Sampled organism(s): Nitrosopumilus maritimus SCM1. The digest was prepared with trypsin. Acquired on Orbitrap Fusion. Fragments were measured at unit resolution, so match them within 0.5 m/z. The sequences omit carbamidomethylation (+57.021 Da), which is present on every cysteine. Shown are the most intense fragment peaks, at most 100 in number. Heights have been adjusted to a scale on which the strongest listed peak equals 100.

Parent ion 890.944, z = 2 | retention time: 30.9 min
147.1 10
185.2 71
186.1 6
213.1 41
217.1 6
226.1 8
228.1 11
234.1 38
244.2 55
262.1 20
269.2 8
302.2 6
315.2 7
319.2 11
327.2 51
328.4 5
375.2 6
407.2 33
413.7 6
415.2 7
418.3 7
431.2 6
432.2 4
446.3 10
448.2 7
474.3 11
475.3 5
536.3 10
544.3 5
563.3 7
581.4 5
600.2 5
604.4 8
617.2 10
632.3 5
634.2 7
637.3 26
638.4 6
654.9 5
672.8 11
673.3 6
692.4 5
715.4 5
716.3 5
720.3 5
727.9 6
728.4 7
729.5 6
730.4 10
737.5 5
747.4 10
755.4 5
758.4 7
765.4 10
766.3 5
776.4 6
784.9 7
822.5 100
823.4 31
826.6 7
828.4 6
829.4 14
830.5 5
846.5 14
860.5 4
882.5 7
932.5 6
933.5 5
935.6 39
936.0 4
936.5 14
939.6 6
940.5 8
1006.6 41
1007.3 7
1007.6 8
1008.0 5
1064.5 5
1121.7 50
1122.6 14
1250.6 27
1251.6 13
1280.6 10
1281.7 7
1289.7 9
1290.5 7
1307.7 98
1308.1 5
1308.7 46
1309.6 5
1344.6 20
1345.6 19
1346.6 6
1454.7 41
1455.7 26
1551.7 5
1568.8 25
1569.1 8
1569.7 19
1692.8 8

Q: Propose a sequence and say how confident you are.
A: VINFGEDALGQTEYPK, high

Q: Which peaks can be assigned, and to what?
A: y(7) (822.5) | y(12) (1307.7) | a(2) (185.2) | y(2) (244.2) | b(3) (327.2) | y(10) (1121.7) | y(9) (1006.6) | b(2) (213.1) | y(13) (1454.7) | y(8) (935.6) | y(3) (407.2) | y(7) 13C (823.4) | y(11) (1250.6) | y(5) (637.3) | y(13) 13C (1455.7) | y(14) (1568.8) | b(8) (846.5) | y(10) 13C (1122.6) | b(8)-NH3 (829.4) | y(11) 13C (1251.6) | b(4) (474.3) | a(7) or y(6)-H2O (747.4) | y(6) (765.4) | a(4) (446.3) | y(4) (536.3) | y(1) (147.1) | y(2)-H2O (226.1) | b(7)-NH3 (758.4) | y(14)²⁺ (784.9) | y(5) 13C (638.4) | y(13)²⁺ (727.9) | b(8)-H2O (828.4) | y(14)-NH3 (1551.7) | y(6) 13C (766.3) | b(8)-NH3 13C (830.5) | a(6) (632.3)

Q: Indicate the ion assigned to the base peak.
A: The peak at m/z 822.5 is y(7): the last 7 residues (GQTEYPK), charge 1+.

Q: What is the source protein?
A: Iron-containing alcohol dehydrogenase (Nmar_1110, A9A4M8), residues 9 to 24.

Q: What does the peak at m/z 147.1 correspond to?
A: You are looking at y(1) at m/z 147.1, which corresponds to the last residue (K), charge 1+.

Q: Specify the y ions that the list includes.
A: y1, y2, y3, y4, y5, y6, y7, y8, y9, y10, y11, y12, y13 and y14.